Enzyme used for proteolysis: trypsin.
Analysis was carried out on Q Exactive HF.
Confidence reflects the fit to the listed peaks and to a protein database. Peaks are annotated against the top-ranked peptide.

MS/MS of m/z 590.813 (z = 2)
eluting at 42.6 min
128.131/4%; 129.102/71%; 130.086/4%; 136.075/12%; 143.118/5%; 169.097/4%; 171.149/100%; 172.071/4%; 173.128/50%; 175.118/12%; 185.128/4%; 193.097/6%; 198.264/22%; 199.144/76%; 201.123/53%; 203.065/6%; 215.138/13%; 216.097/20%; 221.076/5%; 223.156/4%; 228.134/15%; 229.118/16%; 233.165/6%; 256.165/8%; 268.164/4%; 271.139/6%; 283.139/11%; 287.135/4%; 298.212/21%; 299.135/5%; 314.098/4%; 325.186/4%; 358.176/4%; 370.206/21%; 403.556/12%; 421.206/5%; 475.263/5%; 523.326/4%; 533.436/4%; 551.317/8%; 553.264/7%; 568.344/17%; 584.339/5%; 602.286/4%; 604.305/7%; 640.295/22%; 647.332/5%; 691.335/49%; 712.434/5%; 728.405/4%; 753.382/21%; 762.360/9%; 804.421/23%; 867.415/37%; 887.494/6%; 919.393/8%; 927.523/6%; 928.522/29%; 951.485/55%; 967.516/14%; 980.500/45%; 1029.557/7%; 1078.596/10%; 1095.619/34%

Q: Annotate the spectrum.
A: 129.10 y1-H2O, 201.12 b2, 173.13 a2, 980.50 y8, 867.42 y7, 640.30 y5, 753.38 y6, 136.08 imm(Y), 553.26 y4, 421.21 y3-NH3, 130.09 y1-NH3, 523.33 b5-H2O

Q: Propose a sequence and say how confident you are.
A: TVLNISDQYK
Conf.: 99%
Lower-ranked matches: -

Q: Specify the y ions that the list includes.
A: y4, y5, y6, y7 and y8.